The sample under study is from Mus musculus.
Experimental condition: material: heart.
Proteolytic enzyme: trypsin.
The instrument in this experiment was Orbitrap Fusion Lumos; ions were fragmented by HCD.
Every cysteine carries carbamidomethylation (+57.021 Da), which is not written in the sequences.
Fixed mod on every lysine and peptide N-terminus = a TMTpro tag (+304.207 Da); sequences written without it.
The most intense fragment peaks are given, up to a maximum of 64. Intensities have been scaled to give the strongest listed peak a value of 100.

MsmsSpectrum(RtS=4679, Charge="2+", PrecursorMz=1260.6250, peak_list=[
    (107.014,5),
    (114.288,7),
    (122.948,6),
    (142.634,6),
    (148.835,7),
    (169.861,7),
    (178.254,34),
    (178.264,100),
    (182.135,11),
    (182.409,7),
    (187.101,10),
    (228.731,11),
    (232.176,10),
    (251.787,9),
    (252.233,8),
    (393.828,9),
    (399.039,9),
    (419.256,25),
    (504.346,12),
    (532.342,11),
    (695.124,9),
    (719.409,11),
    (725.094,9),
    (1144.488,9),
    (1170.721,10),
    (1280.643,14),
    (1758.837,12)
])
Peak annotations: y12 1280.64 | y16 1758.84 | b1 +N 419.26 | b2 +L 532.34 | a2 504.35
Best match: NLTEGEEYTFQVMAVNSAGR (prob. 0.60)
Precursor neutral mass: 2519.235 Da